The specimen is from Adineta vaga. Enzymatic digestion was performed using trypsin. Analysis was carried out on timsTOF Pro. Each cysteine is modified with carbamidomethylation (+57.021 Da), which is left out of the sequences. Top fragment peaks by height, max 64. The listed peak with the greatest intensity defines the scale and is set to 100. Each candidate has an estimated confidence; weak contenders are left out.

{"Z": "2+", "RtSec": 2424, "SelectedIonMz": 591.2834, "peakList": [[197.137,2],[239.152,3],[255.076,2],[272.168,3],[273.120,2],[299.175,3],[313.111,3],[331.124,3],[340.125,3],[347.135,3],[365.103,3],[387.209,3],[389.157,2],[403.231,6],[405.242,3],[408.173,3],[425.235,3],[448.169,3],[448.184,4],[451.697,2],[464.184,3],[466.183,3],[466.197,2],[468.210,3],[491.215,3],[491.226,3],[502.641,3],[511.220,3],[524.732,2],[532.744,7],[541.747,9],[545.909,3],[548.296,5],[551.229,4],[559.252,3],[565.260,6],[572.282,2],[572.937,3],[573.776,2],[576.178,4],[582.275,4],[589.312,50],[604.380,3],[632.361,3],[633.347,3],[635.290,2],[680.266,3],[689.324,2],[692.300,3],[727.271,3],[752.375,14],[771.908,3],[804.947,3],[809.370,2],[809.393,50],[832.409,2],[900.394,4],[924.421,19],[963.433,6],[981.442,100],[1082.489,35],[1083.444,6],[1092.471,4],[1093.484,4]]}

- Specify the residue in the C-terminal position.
  That is arginine (R).

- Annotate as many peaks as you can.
  - 403.231: y3 +IDR
- 589.312: y4 +W
- 752.375: y5 +Y
- 809.393: y6 +G
- 924.421: y7 +D
- 981.442: y8 +G
- 491.226: y8++
- 1082.489: y9 +T
- 541.747: y9++
- 273.120: y2-NH3
- 572.282: y4-NH3
- 963.433: y8-H2O
- 532.744: y9-H2O++
- 582.275: parent-H2O++
- 331.124: TGDG internal

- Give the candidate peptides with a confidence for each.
  VTGDGYWIDR
Confidence in the match: confident
Other candidates: -

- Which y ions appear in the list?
  y3, y4, y5, y6, y7, y8 and y9.